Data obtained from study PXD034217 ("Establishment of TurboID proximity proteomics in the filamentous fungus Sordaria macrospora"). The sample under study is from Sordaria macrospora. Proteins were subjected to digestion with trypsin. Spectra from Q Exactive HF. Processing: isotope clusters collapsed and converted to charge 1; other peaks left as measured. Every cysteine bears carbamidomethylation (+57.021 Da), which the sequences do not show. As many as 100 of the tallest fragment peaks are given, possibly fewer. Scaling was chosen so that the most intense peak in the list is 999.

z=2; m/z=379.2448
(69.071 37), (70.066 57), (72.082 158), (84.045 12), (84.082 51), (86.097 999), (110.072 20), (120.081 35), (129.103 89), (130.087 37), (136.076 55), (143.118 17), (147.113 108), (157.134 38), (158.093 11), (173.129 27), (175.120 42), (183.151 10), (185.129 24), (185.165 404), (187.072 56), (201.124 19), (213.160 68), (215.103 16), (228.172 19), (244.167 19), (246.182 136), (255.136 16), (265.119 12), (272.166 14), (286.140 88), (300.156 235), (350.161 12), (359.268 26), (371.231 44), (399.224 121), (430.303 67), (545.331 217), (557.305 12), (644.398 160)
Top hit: IVDALVK
Estimated probability: 98%
Modified residues: none
Formula: C35H64N8O10
Error: +0.7 ppm
Matched intensity: 88%
Bond coverage: 6 of 6
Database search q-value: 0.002
Precursor neutral mass: 756.475 Da
Residues the ladder does not order: none
Labelled peaks: 86.097 (imm. L/I) | 185.165 (a2) | 300.156 (internal-DAL) | 545.331 (y5) | 644.398 (y6) | 72.082 (imm. V) | 246.182 (y2) | 399.224 (b4) | 147.113 (y1) | 129.103 (y1-H2O) | 286.140 (internal-VDA) | 213.160 (b2) | 430.303 (y4) | 187.072 (internal-DA) | 84.082 (imm. K-NH3) | 371.231 (a4) | 157.134 (internal-AL-CO) | 130.087 (y1-NH3) | 359.268 (y3) | 185.129 (internal-AL) | 228.172 (y2-H2O) | 215.103 (internal-VD)